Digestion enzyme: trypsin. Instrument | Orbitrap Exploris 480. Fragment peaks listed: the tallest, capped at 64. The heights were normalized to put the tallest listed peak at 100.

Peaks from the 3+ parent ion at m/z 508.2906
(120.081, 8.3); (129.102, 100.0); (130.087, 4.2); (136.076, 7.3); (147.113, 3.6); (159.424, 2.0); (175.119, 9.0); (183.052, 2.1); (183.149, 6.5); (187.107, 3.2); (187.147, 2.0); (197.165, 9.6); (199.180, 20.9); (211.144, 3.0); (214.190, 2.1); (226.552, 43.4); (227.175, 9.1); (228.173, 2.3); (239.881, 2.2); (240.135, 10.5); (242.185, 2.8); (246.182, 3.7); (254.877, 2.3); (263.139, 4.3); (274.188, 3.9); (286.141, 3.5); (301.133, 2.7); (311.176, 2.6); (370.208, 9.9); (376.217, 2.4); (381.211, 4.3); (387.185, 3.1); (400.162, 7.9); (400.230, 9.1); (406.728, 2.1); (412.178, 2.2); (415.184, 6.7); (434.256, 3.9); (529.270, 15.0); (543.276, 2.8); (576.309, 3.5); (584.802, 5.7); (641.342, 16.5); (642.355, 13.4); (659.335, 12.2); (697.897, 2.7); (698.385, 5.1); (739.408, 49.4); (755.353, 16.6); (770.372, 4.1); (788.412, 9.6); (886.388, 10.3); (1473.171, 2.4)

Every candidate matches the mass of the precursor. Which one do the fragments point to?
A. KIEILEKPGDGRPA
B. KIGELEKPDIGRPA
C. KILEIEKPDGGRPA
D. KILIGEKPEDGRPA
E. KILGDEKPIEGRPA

E - KILGDEKPIEGRPA. A count of matched b and y ions gives 5 for A, 5 for B, 6 for C, 6 for D and 10 for E.

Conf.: 0.99
Fragment matches: 187.107 -> y2+; 214.190 -> a2+; 242.185 -> b2+; 286.141 -> int. LGD; 370.208 -> y7++; 400.230 -> y4+; 415.184 -> int. LGDE; 434.256 -> y8++; 529.270 -> y5+; 584.802 -> y11++; 641.342 -> y12++; 642.355 -> y6+; 739.408 -> y7+